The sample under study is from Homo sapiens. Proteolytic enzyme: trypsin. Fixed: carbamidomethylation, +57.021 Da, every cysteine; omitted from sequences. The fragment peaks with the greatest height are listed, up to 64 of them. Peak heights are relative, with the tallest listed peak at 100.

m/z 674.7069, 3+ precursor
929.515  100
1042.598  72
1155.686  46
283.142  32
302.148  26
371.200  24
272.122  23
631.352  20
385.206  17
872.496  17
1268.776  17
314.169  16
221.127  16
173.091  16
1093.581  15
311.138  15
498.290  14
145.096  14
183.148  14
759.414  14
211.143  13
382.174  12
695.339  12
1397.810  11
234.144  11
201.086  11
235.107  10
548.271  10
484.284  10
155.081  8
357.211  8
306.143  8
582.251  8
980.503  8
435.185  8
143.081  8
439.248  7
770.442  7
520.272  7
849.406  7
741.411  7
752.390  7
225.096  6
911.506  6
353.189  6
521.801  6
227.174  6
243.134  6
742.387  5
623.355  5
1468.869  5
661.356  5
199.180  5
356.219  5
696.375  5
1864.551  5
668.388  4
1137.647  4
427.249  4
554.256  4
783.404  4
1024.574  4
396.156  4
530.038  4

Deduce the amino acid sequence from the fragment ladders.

The neutral mass is 2021.099 Da for the 3+ precursor at m/z 674.7069.

y series, C-terminal residue first, counted from water plus a proton (19.018):
y2 234.144: +215.126 = a gap that could be K + S
y3 371.200: +137.056 = H
y4 484.284: +113.084 = L/I
y5 631.352: +147.068 = F
y6 759.414: +128.062 = Q
y7 872.496: +113.082 = L/I
y8 929.515: +57.019 = G
y9 1042.598: +113.083 = L/I
y10 1155.686: +113.088 = L/I
y11 1268.776: +113.090 = L/I
y12 1397.810: +129.034 = E
Taking the last y ion from MH+ leaves 624.30 = a stretch that the mass alone does not identify

Take a proton (1.007) as the start and read the b series from the N-terminus:
b2 173.091: +172.084 = a gap that could be A + T
b? 554.256: +381.165 = a stretch that the mass alone does not identify
b? 980.503: +426.247 = a stretch that the mass alone does not identify
b? 1093.581: +113.078 = L/I

The complement of y 1397.810 lies 71.05 from b 554.256: A

From these steps alone: <172.084><381.165>AELLLGLQFLH<215.126>. I and L are not distinguished.

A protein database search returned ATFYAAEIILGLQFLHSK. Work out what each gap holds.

AT accounts for the 172.084 gap (calc. 172.085).
FYA accounts for the 381.165 gap (calc. 381.169).
SK accounts for the 215.126 gap (calc. 215.127).
Whole peptide: calculated 2021.099 Da, measured 2021.099.

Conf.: very strong, 99%
Fragment annotation:
  143.081 internal-AA
  145.096 a2
  155.081 b2-H2O
  173.091 b2
  199.180 internal-II-CO
  201.086 internal-AE
  225.096 internal-HS
  227.174 internal-II
  234.144 y2
  235.107 internal-YA
  243.134 internal-EI
  272.122 internal-AAE
  283.142 internal-FY-CO
  302.148 b3-H2O
  306.143 internal-YAA
  311.138 internal-FY
  314.169 internal-AEI
  353.189 y3-H2O
  356.219 internal-EII
  371.200 y3
  382.174 internal-FYA
  385.206 internal-AAEI
  435.185 internal-YAAE
  484.284 y4
  521.801 y9(2+)
  554.256 b5
  631.352 y5
  741.411 y6-H2O
  742.387 y6-NH3
  759.414 y6
  770.442 y14(2+)
  849.406 b8-H2O
  872.496 y7
  911.506 y8-H2O
  929.515 y8
  980.503 b9
  1024.574 y9-H2O
  1042.598 y9
  1093.581 b10
  1155.686 y10
  1268.776 y11
  1397.810 y12